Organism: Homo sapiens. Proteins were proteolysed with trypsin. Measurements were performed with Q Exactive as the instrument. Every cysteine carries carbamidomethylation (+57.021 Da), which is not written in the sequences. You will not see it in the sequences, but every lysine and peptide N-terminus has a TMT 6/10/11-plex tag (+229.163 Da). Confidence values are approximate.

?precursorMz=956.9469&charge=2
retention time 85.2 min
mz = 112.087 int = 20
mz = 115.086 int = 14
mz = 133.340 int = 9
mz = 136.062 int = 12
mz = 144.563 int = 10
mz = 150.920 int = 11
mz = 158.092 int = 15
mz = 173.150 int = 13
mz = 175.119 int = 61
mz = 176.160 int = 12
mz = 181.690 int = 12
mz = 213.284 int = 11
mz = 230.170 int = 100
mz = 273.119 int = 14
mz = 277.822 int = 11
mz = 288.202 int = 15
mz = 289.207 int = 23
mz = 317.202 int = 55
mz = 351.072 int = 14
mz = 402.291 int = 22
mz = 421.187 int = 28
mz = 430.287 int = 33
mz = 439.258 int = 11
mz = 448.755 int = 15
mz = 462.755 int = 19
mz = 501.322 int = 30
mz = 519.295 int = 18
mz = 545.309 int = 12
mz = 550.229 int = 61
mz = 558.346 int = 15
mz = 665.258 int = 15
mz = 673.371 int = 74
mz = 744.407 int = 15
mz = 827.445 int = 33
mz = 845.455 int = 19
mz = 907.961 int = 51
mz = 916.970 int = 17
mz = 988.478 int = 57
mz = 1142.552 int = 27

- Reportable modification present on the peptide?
  Yes, this peptide has phosphorylation on T7.

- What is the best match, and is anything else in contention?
  SIAGDAT(+79.97)PLLDEMDR (99%)

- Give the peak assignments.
  112.087 Imm-R-NH3; 158.092 y(1)-NH3+; 175.119 y(1)+; 230.170 cleaved tag; 273.119 y(2)-NH3+; 289.207 a(1)+; 317.202 b(1)+; 402.291 a(2)+; 421.187 y(3)+; 430.287 b(2)+; 439.258 internal-PLLD; 501.322 b(3)+; 550.229 y(4)+; 558.346 b(4)+; 665.258 y(5)+; 673.371 b(5)+; 744.407 b(6)+; 827.445 b(7)-H3PO4+; 907.961 precursor-H3PO4++; 988.478 y(8)+; 1142.552 y(10)-H3PO4+

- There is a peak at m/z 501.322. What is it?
  The annotation at m/z 501.322 is b(3)+, which stands for the first 3 residues (SIA), charge 1+.

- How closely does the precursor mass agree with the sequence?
  m/z calculated: 956.9499. Resulting error: -3.1 ppm.